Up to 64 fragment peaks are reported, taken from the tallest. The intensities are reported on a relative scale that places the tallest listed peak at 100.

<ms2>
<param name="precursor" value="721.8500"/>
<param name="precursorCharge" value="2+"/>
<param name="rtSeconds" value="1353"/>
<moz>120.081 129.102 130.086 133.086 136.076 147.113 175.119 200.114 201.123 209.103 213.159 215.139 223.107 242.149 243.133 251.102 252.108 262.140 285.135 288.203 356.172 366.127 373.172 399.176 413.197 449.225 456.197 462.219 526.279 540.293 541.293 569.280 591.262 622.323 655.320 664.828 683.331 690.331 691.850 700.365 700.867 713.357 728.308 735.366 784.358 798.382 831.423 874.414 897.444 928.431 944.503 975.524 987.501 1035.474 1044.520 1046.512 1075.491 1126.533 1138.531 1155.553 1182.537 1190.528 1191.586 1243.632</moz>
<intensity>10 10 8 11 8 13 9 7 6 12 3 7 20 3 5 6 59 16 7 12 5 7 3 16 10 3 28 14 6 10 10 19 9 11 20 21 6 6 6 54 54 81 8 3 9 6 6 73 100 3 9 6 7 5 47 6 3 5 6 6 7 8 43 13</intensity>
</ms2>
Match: (carb)-AHFGLPSVEAEDK
Assignment confidence: high
PTMs: carbamylation on the N-terminus | Molecular formula: C63H95N17O22 | Theoretical neutral mass: 1441.6838 Da | Precursor error: +1.2 ppm | Share of listed intensity explained: 40% | Cleavages seen: 10 of 12 | Taxon: Homo sapiens
Interpreted peaks: y1 = 147.113; y2 = 262.140; y4 = 462.219; y5 = 591.262; y6 = 690.331; y8 = 874.414; y9 = 987.501; y10 = 1044.520; y11 = 1191.586; y12++ = 664.828; b2 = 252.108; b3 = 399.176; b4 = 456.197; b5 = 569.280; y1-H2O = 129.102; y1-NH3 = 130.086; y3-H2O = 373.172; immonium F = 120.081

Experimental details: In terms of species, the sample is from Homo sapiens. Recorded for this sample: run type: fraction series; strain: HEK293; material: cells; fraction: 06. The enzyme used for digestion was trypsin. The experiment used HCD for fragmentation.